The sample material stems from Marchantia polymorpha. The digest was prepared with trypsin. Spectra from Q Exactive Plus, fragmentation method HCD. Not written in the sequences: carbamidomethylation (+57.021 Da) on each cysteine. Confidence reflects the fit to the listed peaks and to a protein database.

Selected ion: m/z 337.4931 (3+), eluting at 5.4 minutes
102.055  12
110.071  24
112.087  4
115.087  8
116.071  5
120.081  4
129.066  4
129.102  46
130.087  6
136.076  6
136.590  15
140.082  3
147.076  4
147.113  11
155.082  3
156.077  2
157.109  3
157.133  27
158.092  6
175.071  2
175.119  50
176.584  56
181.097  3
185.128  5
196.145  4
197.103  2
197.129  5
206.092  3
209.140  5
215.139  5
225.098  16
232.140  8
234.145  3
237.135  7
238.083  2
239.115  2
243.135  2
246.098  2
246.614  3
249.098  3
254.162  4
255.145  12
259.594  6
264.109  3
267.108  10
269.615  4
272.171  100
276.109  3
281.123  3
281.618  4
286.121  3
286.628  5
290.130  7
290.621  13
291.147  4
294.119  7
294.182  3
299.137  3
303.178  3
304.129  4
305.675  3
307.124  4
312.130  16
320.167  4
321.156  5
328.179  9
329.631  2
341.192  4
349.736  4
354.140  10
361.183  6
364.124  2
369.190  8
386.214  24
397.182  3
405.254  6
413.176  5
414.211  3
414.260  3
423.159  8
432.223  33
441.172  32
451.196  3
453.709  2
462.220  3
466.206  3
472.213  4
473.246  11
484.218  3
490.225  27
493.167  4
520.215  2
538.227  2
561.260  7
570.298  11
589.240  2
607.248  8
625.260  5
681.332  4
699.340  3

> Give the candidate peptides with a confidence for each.
- SSHEPSNPR (high, 99%)

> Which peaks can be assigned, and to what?
* 102.055 = imm(E)
* 110.071 = imm(H)
* 112.087 = imm(R-17)
* 136.590 = y2^2
* 147.076 = a2
* 157.109 = y1-18
* 158.092 = y1-17
* 175.071 = b2
* 175.119 = y1
* 197.103 = int. SH-28
* 225.098 = int. SH
* 239.115 = int. HE-28
* 249.098 = int. HE-18
* 254.162 = y2-18
* 255.145 = y2-17
* 267.108 = int. HE
* 269.615 = b5^2
* 272.171 = y2
* 281.123 = int. PSN-18
* 294.119 = b3-18
* 299.137 = int. PSN
* 304.129 = b6-18^2
* 312.130 = b3
* 354.140 = int. SHE
* 369.190 = y3-17
* 386.214 = y3
* 413.176 = a4
* 423.159 = b4-18
* 441.172 = b4
* 451.196 = int. SHEP
* 453.709 = y8-17^2
* 462.220 = y8^2
* 473.246 = y4
* 520.215 = b5-18
* 538.227 = b5
* 570.298 = y5
* 607.248 = b6-18
* 625.260 = b6
* 681.332 = y6-18
* 699.340 = y6

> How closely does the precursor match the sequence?
With a calculated m/z of 337.4932, the error comes to -0.2 ppm.

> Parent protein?
Eukaryotic translation initiation factor 3 subunit B (AXG93_2646s1190, A0A176W7B0), residues 282 to 290.

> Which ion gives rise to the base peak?
The signal at m/z 272.171 is annotated y2: the last 2 residues (PR), charge 1+.

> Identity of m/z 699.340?
Identity of m/z 699.340: y6 - the last 6 residues (EPSNPR), charge 1+.